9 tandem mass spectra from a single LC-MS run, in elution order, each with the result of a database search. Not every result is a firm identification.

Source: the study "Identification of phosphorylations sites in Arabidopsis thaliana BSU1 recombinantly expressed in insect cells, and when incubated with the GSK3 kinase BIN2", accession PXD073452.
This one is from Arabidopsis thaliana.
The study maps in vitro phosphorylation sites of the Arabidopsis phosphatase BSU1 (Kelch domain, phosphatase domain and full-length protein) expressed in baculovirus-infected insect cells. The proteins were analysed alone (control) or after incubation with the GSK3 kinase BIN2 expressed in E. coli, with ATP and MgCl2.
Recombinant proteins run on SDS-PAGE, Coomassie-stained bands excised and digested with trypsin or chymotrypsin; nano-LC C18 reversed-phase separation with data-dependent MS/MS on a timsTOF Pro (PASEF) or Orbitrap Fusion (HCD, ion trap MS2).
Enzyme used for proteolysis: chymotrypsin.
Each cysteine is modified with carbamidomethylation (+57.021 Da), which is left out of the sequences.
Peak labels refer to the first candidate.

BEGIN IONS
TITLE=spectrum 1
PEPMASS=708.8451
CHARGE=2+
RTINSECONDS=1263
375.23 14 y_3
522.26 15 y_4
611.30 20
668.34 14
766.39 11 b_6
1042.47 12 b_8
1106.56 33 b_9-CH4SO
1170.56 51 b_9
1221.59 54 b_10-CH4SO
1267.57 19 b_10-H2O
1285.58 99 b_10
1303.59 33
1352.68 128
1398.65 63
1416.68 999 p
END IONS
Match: KKNHEEEM(+15.99)KDL, probability 90%

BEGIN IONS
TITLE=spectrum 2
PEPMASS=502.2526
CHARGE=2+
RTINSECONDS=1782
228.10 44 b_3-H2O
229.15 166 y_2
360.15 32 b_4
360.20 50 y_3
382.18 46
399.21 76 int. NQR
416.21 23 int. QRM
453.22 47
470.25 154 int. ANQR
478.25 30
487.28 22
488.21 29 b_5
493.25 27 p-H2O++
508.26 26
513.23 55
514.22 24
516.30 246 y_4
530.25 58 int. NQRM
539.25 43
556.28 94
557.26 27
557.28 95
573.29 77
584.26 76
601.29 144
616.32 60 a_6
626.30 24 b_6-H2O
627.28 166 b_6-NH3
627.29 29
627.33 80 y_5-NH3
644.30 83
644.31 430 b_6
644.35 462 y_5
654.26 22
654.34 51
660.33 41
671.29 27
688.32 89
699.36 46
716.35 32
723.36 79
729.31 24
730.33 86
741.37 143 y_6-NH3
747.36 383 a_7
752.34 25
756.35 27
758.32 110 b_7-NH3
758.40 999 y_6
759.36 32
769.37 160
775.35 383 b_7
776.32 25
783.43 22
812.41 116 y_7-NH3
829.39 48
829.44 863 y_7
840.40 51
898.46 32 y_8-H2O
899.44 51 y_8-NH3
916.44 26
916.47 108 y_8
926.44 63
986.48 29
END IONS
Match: SSANQRMPL, probability 99%

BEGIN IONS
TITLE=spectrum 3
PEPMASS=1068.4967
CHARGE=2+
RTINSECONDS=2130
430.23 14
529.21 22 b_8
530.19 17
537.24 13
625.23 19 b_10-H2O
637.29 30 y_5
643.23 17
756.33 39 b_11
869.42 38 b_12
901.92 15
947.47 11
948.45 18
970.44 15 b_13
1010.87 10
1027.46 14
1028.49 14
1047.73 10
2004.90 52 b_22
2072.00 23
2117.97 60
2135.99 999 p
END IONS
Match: GGGAGGGDGGILTANEKSTM(+15.99)QEL, probability 90%

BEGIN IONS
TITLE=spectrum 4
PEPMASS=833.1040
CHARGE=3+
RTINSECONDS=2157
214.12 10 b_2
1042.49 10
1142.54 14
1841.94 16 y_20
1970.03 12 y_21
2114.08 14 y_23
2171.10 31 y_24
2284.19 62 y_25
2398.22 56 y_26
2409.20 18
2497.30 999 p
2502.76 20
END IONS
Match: VNLGGSKSISISVARGGGRGSGFGGGY, probability 60% or another sequence or form, probability 40%

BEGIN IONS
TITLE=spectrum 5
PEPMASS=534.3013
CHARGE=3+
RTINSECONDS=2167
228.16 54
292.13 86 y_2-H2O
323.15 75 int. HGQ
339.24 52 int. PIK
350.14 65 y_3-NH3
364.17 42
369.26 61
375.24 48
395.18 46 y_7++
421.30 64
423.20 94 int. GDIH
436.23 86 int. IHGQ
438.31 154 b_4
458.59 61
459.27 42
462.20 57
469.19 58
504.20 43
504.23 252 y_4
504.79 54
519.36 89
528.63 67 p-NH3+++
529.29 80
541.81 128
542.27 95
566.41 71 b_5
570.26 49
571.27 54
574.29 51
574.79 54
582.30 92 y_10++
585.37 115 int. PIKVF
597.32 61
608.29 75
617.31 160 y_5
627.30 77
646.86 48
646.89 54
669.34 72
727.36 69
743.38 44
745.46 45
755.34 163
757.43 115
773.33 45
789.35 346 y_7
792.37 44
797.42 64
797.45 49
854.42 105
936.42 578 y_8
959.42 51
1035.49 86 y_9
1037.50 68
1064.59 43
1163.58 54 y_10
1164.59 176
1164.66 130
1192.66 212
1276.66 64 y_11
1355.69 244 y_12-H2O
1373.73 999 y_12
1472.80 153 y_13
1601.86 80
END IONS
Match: KVPIKVFGDIHGQY, probability 99%

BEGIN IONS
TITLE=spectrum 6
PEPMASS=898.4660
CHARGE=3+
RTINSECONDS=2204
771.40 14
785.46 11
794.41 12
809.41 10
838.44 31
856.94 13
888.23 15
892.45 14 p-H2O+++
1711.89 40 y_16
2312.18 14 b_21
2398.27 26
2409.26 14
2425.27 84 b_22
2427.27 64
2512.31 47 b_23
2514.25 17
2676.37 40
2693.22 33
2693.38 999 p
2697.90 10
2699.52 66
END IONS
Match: THQVKICDFGSAKQLVKGEANISY, probability 60% or another sequence or form, probability 40%

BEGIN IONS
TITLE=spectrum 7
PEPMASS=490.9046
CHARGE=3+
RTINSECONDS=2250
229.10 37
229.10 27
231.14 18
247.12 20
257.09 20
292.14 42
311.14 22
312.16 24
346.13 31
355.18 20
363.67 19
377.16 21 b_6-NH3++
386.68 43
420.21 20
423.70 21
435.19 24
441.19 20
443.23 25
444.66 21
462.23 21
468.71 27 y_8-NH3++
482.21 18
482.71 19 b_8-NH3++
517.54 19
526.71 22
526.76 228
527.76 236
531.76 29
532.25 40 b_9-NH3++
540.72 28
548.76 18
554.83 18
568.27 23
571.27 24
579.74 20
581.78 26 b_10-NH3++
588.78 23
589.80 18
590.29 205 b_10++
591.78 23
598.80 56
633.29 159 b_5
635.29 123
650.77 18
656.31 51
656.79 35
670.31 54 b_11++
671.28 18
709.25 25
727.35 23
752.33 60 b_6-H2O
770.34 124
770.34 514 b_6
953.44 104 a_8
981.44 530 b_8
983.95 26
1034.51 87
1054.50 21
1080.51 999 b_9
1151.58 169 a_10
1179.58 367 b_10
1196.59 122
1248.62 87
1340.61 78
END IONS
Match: MRVMDHPNVVCL, probability 99%

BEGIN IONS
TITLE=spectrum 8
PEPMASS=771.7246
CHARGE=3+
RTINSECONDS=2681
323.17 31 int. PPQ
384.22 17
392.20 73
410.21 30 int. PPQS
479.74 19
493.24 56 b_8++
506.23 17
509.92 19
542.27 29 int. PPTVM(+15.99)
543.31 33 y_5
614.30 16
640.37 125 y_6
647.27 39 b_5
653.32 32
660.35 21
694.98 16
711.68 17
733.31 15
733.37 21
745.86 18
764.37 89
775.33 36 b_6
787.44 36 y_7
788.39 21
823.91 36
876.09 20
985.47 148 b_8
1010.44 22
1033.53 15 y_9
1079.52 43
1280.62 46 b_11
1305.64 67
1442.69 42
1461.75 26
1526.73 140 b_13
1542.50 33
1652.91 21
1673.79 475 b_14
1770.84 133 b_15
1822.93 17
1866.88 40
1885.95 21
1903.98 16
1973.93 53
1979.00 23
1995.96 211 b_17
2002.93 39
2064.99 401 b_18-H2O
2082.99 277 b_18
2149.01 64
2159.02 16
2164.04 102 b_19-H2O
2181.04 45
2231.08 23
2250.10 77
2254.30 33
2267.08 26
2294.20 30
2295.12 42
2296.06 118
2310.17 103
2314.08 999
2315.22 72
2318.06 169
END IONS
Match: M(+15.99)HQPHQPLPPTVM(+15.99)FPPQSVL, probability 85% or another sequence or form, probability 15%

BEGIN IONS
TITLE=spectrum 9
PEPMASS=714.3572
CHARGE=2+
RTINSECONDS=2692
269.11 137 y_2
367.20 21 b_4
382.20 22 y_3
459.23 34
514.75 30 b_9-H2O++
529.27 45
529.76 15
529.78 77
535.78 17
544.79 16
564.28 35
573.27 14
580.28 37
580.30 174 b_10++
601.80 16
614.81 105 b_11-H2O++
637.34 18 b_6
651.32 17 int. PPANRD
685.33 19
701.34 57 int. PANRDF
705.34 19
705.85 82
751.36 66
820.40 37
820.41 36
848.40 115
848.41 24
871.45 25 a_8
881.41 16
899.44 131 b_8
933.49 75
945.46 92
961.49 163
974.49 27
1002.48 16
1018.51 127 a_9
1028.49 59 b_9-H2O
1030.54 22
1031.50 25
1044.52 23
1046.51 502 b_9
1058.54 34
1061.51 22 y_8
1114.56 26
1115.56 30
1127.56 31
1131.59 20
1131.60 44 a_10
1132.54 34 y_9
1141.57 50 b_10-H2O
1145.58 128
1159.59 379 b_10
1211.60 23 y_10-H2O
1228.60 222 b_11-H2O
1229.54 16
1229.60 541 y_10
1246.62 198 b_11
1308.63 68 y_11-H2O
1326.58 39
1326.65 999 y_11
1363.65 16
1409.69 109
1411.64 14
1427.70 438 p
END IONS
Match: TPPANRDFFLSY, probability 99%